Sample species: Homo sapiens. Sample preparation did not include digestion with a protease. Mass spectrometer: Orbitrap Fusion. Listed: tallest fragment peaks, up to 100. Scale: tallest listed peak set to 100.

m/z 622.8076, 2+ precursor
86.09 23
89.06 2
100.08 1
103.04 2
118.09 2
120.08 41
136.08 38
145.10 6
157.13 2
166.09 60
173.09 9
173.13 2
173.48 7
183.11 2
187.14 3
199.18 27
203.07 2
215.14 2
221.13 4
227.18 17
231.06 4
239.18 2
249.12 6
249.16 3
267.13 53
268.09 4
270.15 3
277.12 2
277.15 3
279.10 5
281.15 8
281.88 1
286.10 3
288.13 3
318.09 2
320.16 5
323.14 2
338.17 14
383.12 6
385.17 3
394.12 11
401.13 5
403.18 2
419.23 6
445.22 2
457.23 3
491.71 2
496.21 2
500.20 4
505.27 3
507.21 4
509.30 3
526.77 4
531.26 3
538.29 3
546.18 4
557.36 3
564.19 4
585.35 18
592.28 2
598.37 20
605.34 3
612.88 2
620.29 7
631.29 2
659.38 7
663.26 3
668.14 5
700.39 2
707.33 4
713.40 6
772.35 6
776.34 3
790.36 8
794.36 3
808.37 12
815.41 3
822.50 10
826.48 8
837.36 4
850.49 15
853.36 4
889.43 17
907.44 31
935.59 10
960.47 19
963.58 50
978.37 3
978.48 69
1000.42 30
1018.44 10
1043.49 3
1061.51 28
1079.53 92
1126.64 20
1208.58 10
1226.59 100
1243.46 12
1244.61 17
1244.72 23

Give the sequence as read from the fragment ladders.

The precursor's neutral mass is 1243.601 Da, given m/z 622.8076 and charge 2+.

Stepping through the y ions from the C-terminus, beginning from water plus a proton (19.018):
y1 166.09: +147.07 = F
y2 267.13: +101.04 = T
y3 338.17: +71.04 = A
y5 538.29: +200.12 = a gap that fits L/I + S, or T + V (order open)
y ion 1018.44: +480.15 = an open gap
Gap between the last y ion and the whole peptide (MH+): 226.17 = possibly L/I + L/I

b ions: N-terminus first, starting mass one proton (1.007):
b2 227.18: +226.17 = possibly L/I + L/I
b4 505.27: +278.09 = a gap that fits D + Y, or F + M, or M + M(+15.99) (order open)
b5 620.29: +115.02 = D
b6 707.33: +87.04 = S
b7 808.37: +101.04 = T
b8 907.44: +99.07 = V
b9 978.48: +71.04 = A
b10 1079.53: +101.05 = T
Last b ion to MH+ minus water: 147.07 = F

From these steps alone: (226.17 Da)(278.09 Da)DSTVATF.

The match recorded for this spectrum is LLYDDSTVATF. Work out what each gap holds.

LL weighs 226.168, for the gap of 226.17.
YD weighs 278.090, for the gap of 278.09.
Its calculated mass is 1243.597 Da, and the precursor gives 1243.601.

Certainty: very strong, 99%
Identified fragments:
166.09,y(1)
267.13,y(2)
338.17,y(3)
538.29,y(5)
1018.44,y(9)
227.18,b(2)
505.27,b(4)
620.29,b(5)
707.33,b(6)
808.37,b(7)
907.44,b(8)
978.48,b(9)
1079.53,b(10)
249.12,y(2)-H2O
320.16,y(3)-H2O
419.23,y(4)-H2O
837.36,y(8)-H2O
1000.42,y(9)-H2O
790.36,b(7)-H2O
889.43,b(8)-H2O
960.47,b(9)-H2O
1061.51,b(10)-H2O
199.18,a(2)
1244.61,parent
145.10,internal AT-CO
173.09,internal AT
203.07,internal DS
231.06,internal DD
249.16,internal LY-CO
277.15,internal LY
279.10,internal YD
318.09,internal DDS
394.12,internal YDD
403.18,internal DSTV
507.21,internal LYDD
86.09,L/I immonium
120.08,F immonium
136.08,Y immonium